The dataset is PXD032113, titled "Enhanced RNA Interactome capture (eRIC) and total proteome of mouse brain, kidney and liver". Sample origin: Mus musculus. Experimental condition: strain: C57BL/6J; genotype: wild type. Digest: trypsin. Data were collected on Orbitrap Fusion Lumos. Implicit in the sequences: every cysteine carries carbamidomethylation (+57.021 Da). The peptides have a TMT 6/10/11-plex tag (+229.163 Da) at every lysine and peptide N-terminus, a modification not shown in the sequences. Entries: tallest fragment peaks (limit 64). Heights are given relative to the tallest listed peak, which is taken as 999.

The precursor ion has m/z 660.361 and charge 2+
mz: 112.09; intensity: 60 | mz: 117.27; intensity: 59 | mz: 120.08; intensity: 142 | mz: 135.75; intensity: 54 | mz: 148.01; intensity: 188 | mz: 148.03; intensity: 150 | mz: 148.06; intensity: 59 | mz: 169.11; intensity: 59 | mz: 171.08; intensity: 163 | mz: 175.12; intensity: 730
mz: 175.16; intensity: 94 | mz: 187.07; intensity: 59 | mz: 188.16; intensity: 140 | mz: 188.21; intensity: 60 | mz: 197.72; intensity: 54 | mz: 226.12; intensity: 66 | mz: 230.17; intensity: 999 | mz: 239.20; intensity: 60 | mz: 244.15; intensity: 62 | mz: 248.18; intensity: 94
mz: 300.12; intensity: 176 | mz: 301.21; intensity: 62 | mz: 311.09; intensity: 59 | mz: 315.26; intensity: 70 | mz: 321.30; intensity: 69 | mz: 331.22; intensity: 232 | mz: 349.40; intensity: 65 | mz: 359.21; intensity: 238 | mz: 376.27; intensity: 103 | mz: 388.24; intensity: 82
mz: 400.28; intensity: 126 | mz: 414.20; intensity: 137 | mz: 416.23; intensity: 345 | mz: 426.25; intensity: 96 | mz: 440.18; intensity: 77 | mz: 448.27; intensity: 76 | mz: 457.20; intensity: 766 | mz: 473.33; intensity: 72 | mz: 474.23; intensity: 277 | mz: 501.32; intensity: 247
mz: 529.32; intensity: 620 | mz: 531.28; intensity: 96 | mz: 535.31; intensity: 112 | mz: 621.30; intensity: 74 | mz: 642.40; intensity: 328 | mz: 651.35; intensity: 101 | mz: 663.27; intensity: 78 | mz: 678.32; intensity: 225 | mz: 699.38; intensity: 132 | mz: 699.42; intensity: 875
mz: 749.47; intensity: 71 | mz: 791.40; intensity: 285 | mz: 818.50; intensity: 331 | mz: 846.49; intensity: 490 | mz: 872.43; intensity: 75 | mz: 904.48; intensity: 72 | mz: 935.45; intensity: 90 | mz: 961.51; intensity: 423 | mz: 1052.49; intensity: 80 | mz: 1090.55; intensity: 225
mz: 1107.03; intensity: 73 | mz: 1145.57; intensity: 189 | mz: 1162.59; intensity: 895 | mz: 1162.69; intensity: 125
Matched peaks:
175.12,y1+ +R
474.23,y4+ +P[Oxidation]GE
621.30,y5+ +F
678.32,y6+ +G
791.40,y7+ +I
904.48,y8+ +L
961.51,y9+ +G
359.21,b1+ +E
416.23,b2+ +G
529.32,b3+ +L
642.40,b4+ +I
699.42,b5+ +G
846.49,b6+ +F
457.20,y4-NH3+
331.22,a1+
388.24,a2+
501.32,a3+
818.50,a6+
651.35,p-H2O++
171.08,internal P[Oxidation]G
187.07,internal GE
300.12,internal P[Oxidation]GE
112.09,imm R-NH3
120.08,imm F
230.17,cleaved tag
ID: EGLIGFP[Oxidation]GER [0.70]; else something else [0.30]
Measured neutral mass: 1318.707 Da